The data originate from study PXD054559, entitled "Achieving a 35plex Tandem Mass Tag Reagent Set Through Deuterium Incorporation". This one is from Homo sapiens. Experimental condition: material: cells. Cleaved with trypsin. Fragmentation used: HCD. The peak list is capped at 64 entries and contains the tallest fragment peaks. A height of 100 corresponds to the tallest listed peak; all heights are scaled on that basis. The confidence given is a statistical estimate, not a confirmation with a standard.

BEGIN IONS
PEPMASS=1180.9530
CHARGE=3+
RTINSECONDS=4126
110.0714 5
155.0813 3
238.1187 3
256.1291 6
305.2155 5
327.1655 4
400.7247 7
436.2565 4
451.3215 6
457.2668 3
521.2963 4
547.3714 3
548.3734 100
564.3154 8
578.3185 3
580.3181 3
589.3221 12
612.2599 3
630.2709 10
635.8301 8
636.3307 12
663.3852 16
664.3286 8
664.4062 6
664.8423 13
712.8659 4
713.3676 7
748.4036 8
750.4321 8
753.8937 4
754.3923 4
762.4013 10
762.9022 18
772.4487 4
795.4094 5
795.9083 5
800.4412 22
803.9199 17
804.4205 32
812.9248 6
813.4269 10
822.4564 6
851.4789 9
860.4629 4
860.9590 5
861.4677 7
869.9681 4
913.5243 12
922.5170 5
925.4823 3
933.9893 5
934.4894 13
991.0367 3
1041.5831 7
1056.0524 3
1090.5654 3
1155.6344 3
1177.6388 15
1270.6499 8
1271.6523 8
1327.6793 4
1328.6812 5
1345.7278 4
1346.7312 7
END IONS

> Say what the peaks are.
451.3215 = y_1 | 548.3734 = y_2 | 750.4321 = y_4 | 851.4789 = y_5 | 922.5170 = y_6 | 1177.6388 = y_9 | 589.3221 = y_9^2+ | 1345.7278 = y_11 | 436.2565 = b_1 | 564.3154 = b_2 | 663.3852 = b_3 | 800.4412 = b_4 | 400.7247 = b_4^2+ | 913.5243 = b_5 | 457.2668 = b_5^2+ | 1041.5831 = b_6 | 521.2963 = b_6^2+ | 1155.6344 = b_7 | 578.3185 = b_7^2+ | 1270.6499 = b_8 | 635.8301 = b_8^2+ | 1327.6793 = b_9 | 712.8659 = b_10^2+ | 762.4013 = b_11^2+ | 812.9248 = b_12^2+ | 933.9893 = b_14^2+ | 580.3181 = y_9-H2O^2+ | 753.8937 = b_11-NH3^2+ | 803.9199 = b_12-H2O^2+ | 804.4205 = b_12-NH3^2+ | 860.4629 = b_13-H2O^2+ | 860.9590 = b_13-NH3^2+ | 925.4823 = b_14-NH3^2+ | 772.4487 = a_4 | 155.0813 = internal-GP | 238.1187 = internal-SPA-H2O | 256.1291 = internal-SPA | 327.1655 = internal-APGT | 110.0714 = imm(H) | 305.2155 = whole tag | 636.3307 = b_8^2+ isotope | 713.3676 = b_10^2+ isotope | 754.3923 = b_11-NH3^2+ isotope | 813.4269 = b_12^2+ isotope | 861.4677 = b_13-NH3^2+ isotope | 1271.6523 = b_8 isotope | 1328.6812 = b_9 isotope | 1346.7312 = y_11 isotope

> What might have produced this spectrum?
1) (+304.21)-MQVHIQNDGPVTIELESPAPGTATSDPK(+304.21) - 0.99